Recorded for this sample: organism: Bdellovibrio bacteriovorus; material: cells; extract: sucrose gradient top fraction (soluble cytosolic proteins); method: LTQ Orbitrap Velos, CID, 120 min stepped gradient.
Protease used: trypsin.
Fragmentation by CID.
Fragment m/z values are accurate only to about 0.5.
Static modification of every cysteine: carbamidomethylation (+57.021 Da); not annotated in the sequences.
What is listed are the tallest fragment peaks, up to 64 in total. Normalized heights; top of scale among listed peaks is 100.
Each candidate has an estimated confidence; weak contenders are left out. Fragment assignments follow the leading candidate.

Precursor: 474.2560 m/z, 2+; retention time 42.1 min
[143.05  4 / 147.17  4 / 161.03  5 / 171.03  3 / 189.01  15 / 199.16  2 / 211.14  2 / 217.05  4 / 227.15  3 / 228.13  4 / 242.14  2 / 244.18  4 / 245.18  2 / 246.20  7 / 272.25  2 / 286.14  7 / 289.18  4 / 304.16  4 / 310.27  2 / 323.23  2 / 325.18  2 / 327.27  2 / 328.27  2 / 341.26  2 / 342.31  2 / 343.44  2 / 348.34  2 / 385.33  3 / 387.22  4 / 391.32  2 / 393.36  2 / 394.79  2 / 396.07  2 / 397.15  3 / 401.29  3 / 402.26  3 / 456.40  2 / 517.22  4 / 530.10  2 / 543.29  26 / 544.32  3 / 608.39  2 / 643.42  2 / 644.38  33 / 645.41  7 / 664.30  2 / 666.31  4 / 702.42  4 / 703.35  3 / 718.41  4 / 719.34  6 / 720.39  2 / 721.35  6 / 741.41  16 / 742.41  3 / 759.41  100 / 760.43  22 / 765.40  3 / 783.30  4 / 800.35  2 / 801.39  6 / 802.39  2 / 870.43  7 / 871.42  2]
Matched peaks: 147.17 (y(1) +K), 246.20 (y(2) +V), 543.29 (y(5) +SPL), 644.38 (y(6) +T), 759.41 (y(7) +D), 189.01 (b(2) +ST), 304.16 (b(3) +D), 702.42 (b(7)), 801.39 (b(8) +V), 228.13 (y(2)-H2O), 341.26 (y(3)-H2O), 741.41 (y(7)-H2O), 171.03 (b(2)-H2O), 286.14 (b(3)-H2O), 387.22 (b(4)-H2O), 783.30 (b(8)-H2O), 161.03 (a(2)), 544.32 (y(5) iso1), 645.41 (y(6) iso1), 760.43 (y(7) iso1), 802.39 (b(8) iso1)
Proposed sequence: STDTSPLVK, 99%
Chemical formula: C40H70N10O16; Theoretical neutral mass: 946.4971 Da; Matched intensity: 70%; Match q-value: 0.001; From protein: Chaperone protein DnaJ (dnaJ, Q6MGQ2); Organism: Bdellovibrio bacteriovorus; Measured neutral mass: 946.497 Da; Order taken from the database: S1-T2, S5-L7